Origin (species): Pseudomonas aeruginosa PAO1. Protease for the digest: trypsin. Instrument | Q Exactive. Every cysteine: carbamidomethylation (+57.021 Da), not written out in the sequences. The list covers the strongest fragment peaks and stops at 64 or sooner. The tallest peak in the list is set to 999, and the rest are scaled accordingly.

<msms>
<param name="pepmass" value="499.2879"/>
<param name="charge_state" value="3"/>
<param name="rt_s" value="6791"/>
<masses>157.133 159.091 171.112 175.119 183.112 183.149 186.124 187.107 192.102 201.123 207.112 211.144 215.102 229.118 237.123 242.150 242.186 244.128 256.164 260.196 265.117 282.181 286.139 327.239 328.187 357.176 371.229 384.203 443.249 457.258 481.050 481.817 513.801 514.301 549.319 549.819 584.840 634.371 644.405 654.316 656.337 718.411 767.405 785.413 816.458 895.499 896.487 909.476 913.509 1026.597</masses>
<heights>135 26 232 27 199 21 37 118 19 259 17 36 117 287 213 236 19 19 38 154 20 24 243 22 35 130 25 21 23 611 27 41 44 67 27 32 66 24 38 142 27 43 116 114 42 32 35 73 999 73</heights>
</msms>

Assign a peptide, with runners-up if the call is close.
LDVAALPGDRVELK
Reliability: 0.99
Not ruled out: n/a

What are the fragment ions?
260.196 y2 +LK, 644.405 y5 +RVE, 816.458 y7 +GD, 913.509 y8 +P, 457.258 y8^2, 1026.597 y9 +L, 513.801 y9^2, 549.319 y10^2 +A, 584.840 y11^2 +A, 634.371 y12^2 +V, 229.118 b2 +LD, 328.187 b3 +V, 242.186 y2-H2O, 371.229 y3-H2O, 895.499 y8-H2O, 896.487 y8-NH3, 201.123 a2, 171.112 internal VA, 183.149 internal LP-CO, 187.107 internal DV-CO, 211.144 internal LP, 215.102 internal DV, 242.150 internal VAA, 256.164 internal AAL, 282.181 internal ALP, 286.139 internal DVA, 357.176 internal DVAA, 654.316 internal PGDRVE, 549.819 y10^2+i